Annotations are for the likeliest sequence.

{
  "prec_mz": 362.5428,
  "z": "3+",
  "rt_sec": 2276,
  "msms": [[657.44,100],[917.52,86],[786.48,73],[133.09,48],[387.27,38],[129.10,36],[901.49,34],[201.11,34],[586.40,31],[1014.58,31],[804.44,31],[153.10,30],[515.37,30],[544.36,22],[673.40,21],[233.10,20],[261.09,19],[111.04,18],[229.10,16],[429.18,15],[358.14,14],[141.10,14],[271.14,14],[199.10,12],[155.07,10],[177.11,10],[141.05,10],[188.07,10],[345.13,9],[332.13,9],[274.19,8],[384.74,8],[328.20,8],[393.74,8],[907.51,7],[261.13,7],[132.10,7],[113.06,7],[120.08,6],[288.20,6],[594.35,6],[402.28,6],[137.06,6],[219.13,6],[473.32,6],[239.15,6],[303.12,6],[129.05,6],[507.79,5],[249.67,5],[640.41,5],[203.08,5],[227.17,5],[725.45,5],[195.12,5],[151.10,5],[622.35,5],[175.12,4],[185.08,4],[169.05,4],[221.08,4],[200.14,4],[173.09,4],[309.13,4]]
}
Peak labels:
132.10	y1
288.20	y2
387.27	y3
515.37	y4
586.40	y5
657.44	y6
786.48	y7
393.74	y7++
917.52	y8
1014.58	y9
507.79	y9++
429.18	b4
249.67	y4-NH3++
640.41	y6-NH3
384.74	y7-H2O++
141.10	a2
200.14	AK internal
201.11	PM-CO internal
229.10	PM internal
233.10	ME-CO internal
261.09	ME internal
332.13	MEA internal
358.14	PME internal
Putative IDs: {"APMEAAKVRI": "almost certain, 99%"}
Modified residues: none
Formula: C47H84N14O13S
Monoisotopic mass: 1084.6063 Da
Precursor error: +0.2 ppm
Share of listed intensity explained: 56%
Protein match: Solute carrier family 25 member 3 (SLC25A3, Q00325)
Location: 181-190
Taxon: Homo sapiens
Observed mass: 1084.607 Da
Residues the ladder does not order: none

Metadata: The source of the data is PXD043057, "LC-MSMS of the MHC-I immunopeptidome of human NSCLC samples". The sample originates from Homo sapiens. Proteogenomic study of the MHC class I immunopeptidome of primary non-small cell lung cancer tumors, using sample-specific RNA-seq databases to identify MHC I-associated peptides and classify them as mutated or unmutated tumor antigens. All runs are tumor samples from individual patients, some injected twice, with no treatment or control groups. The sample: material: lung tumor tissue; clinical group: non-small cell lung carcinoma; extract: MHC class I immunoprecipitation (W6/32), eluted peptides. Data were acquired on peptides that had not been treated with a protease. The instrument used was orbitrap.